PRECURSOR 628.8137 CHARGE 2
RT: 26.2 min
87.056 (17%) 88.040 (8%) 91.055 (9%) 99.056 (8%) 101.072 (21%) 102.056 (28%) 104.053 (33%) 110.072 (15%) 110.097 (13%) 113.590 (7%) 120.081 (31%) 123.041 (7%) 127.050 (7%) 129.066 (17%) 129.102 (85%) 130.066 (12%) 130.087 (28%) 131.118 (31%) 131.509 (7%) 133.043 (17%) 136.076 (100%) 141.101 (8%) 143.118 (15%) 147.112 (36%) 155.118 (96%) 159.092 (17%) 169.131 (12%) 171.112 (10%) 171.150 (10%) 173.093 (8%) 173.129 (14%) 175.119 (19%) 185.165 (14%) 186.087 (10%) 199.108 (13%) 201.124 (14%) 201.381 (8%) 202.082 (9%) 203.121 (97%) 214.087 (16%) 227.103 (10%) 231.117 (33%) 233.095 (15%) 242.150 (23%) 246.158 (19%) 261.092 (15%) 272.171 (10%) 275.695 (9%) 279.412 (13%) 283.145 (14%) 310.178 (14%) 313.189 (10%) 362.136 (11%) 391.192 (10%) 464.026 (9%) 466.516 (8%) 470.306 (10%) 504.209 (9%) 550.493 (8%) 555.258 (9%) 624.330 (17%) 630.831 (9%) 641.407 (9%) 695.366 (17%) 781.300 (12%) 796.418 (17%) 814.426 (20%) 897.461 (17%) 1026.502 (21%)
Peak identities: 147.112 = y1 +K, 310.178 = y2 +Y, 624.330 = y5 +SNL, 695.366 = y6 +A, 796.418 = y7 +T, 897.461 = y8 +T, 1026.502 = y9 +E, 231.117 = b2 +VM, 129.102 = y1-H2O, 130.087 = y1-NH3, 203.121 = a2, 362.136 = internal-MET, 391.192 = internal-NLY, 87.056 = immonium N, 102.056 = immonium E, 104.053 = immonium M, 136.076 = immonium Y
Peptide call: VMETTASNLYK
Est. probability: 0.99
PTMs: none
Molecular formula: C54H89N13O19S
Precursor mass error: +0.8 ppm
Bond coverage: 7 of 10
Protein: Pyruvate dehydrogenase E1 component subunit alpha (RRG08_042495, A0AAE1CWC4)
Location: 126-136
Residues the ladder does not order: V1-M2, S7-L9

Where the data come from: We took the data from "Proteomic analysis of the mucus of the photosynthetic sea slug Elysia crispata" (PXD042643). Source organism: Elysia crispata. Sample details: material: mucus; time: adult. Peptides were produced with trypsin as the protease. The fragmentation method was HCD, and the measurements were made on Q Exactive.